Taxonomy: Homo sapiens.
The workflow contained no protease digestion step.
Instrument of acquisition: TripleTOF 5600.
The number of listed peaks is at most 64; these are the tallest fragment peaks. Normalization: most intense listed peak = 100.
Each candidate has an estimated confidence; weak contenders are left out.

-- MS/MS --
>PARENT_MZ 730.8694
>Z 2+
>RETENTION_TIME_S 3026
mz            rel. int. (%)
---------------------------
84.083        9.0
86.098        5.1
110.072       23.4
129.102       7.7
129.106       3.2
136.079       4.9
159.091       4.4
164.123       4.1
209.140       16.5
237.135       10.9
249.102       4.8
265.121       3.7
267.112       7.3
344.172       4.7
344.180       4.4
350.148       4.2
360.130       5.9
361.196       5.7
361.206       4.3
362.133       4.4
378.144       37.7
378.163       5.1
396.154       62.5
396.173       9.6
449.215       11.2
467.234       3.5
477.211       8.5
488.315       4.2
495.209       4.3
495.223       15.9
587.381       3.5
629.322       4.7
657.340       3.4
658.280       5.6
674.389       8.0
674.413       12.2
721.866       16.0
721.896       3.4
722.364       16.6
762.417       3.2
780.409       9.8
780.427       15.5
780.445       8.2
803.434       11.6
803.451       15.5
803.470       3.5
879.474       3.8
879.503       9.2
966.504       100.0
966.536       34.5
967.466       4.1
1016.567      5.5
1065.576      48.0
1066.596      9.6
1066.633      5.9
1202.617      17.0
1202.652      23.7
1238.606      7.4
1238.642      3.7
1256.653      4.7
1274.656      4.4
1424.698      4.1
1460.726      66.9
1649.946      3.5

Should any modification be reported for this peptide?
Nope.

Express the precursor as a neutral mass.
(m/z − 1.00728) × 2 = 1459.724 Da.

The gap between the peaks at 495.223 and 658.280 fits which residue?
Spacing 163.057 -> tyrosine (Y), residue mass 163.063.

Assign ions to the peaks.
y2 361.196 | y5 674.389 | y6 803.434 | y7 966.504 | y8 1065.576 | y9 1202.617 | b3 396.154 | b4 495.223 | b5 658.280 | y2-NH3 344.172 | y10-H2O 2+ 657.340 | b3-H2O 378.144 | b4-H2O 477.211 | b10-H2O 1238.606 | prec-H2O 2+ 721.866 | int. HV-CO 209.140 | int. HV 237.135 | L/I immonium 86.098 | H immonium 110.072 | W immonium 159.091 | prec-H2O 2+ isotope 722.364

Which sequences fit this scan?
EEHVYESIIRW (confidence 0.99)

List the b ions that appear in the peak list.
b3, b4 and b5.

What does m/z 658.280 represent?
For m/z 658.280, the assignment is b5: the first 5 residues (EEHVY), charge 1+.

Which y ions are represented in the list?
y2, y5, y6, y7, y8 and y9.

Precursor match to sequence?
The calculated m/z is 730.8621, so the error is +10.0 ppm.